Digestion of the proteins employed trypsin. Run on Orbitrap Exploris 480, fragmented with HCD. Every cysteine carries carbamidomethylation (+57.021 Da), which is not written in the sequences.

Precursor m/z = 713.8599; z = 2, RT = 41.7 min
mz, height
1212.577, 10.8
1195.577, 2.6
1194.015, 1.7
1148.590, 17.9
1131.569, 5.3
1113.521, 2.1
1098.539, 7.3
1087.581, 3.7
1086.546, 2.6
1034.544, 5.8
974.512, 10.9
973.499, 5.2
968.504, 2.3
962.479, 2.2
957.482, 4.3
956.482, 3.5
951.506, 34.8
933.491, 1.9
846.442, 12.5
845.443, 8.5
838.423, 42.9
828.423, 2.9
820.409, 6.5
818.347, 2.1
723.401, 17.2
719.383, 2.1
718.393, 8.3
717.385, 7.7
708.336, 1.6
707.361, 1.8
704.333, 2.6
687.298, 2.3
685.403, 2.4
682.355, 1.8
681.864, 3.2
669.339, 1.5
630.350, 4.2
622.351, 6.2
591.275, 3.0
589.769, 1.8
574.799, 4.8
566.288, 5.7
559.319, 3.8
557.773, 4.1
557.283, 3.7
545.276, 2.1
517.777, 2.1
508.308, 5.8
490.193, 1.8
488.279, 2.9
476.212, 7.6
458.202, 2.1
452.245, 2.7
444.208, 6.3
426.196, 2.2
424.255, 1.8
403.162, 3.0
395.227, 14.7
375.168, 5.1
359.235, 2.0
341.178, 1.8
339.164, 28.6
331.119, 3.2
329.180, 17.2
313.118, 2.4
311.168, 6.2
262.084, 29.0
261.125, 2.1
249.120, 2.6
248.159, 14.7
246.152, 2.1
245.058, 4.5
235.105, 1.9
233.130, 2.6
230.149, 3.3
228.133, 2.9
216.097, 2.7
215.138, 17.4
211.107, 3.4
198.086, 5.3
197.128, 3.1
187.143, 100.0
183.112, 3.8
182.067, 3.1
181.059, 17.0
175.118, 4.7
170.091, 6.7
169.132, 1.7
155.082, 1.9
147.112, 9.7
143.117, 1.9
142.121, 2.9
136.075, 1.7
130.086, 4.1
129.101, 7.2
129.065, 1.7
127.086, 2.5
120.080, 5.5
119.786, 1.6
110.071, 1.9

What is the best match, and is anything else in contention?
TINM(+15.99)IDTNLFTK
Confidence: 99%

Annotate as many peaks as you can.
- 147.112: y1
- 248.159: y2
- 395.227: y3
- 508.308: y4
- 622.351: y5
- 723.401: y6
- 838.423: y7
- 951.506: y8
- 1098.539: y9
- 1212.577: y10
- 215.138: b2
- 329.180: b3
- 476.212: b4
- 129.101: y1-H2O
- 130.086: y1-NH3
- 230.149: y2-H2O
- 820.409: y7-H2O
- 933.491: y8-H2O
- 1034.544: y9-CH4SO
- 1148.590: y10-CH4SO
- 197.128: b2-H2O
- 311.168: b3-H2O
- 458.202: b4-H2O
- 687.298: b6-NH3
- 968.504: b9-CH4SO
- 187.143: a2
- 681.864: precursor-CH4SO²⁺
- 198.086: int(TN-H2O)
- 216.097: int(TN)
- 228.133: int(IN)
- 233.130: int(M(+15.99)I-CO)
- 249.120: int(FT)
- 261.125: int(M(+15.99)I)
- 262.084: int(NM(+15.99))
- 375.168: int(INM(+15.99))
- 444.208: int(IDTN)
- 490.193: int(NM(+15.99)ID)
- 120.080: imm. F

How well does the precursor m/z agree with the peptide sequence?
The deviation from the calculated m/z of 713.8660 is -8.5 ppm.

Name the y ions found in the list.
y1, y2, y3, y4, y5, y6, y7, y8, y9 and y10.

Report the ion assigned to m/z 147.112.
Peak at m/z 147.112, assigned y1: the last residue (K), charge 1+.